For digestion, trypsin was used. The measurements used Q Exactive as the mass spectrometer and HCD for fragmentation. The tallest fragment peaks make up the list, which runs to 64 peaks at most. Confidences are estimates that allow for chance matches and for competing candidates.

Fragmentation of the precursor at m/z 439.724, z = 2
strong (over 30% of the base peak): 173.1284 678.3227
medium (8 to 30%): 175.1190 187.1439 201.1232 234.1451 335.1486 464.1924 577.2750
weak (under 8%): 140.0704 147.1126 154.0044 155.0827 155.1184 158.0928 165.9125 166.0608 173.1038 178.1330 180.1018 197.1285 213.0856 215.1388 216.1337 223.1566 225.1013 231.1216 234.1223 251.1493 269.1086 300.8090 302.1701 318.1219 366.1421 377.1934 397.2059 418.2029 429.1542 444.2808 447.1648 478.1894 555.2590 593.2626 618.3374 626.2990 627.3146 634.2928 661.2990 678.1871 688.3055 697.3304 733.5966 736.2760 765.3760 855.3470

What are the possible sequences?
TVTIEC(+57.02)R
Match probability: 98%

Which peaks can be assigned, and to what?
y1 175.1190; y2 335.1486; y3 464.1924; y4 577.2750; y5 678.3227; b2 201.1232; b3 302.1701; y1-NH3 158.0928; y2-NH3 318.1219; y3-NH3 447.1648; y5-NH3 661.2990; a2 173.1284; int. TI-CO 187.1439; int. TI-H2O 197.1285; int. TI 215.1388

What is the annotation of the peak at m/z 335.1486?
m/z 335.1486: y2, the last 2 residues (CR), charge 1+.

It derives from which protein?
Polymeric immunoglobulin receptor (Pigr, P15083), residues 147 to 153; number of other genes with the same peptide: 3.

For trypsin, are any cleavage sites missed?
Count: 0.